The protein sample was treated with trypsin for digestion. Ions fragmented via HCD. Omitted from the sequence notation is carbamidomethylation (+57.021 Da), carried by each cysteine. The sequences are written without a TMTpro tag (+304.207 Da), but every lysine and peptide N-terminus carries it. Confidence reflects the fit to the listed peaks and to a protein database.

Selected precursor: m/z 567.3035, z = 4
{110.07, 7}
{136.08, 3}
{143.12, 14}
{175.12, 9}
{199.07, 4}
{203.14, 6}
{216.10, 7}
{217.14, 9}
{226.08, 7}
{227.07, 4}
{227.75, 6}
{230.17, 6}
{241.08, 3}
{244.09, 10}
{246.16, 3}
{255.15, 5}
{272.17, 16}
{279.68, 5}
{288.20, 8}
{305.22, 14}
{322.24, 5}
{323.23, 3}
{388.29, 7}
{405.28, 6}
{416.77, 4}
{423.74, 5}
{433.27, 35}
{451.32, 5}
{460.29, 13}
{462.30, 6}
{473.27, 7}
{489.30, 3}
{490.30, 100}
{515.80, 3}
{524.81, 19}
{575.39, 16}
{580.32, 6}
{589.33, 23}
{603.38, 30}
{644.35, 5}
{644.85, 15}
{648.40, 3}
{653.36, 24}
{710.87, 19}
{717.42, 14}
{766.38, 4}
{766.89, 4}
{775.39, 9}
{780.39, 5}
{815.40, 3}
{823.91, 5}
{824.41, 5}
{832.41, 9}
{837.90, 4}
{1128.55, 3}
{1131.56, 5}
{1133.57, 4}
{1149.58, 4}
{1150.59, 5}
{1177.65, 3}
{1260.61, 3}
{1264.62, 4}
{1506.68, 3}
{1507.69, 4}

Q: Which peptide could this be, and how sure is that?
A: QGINEDQEESQKPR (prob. 99%)

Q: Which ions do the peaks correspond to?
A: 175.12 y1 | 216.10 SQ internal | 226.08 NE-H2O internal | 244.09 NE internal | 255.15 y2-NH3 | 272.17 y2 | 305.22 cleaved tag | 405.28 a1 | 416.77 y4(2+) | 433.27 b1 | 460.29 y5(2+) | 462.30 a2 | 473.27 b2-NH3 | 490.30 b2 | 515.80 y6-H2O(2+) | 524.81 y6(2+) | 575.39 a3 | 580.32 y7-H2O(2+) | 589.33 y7(2+) | 603.38 b3 | 644.35 y8-H2O(2+) | 644.85 y8-NH3(2+) | 648.40 SQK internal | 653.36 y8(2+) | 710.87 y9(2+) | 717.42 b4 | 766.38 y10-H2O(2+) | 766.89 y10-NH3(2+) | 775.39 y10(2+) | 823.91 y11-NH3(2+) | 824.41 y11-NH3(2+) isotope | 832.41 y11(2+) | 1177.65 y7

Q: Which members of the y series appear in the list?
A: y1, y2, y4, y5, y6, y7, y8, y9, y10 and y11.

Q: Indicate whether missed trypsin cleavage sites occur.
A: There are none.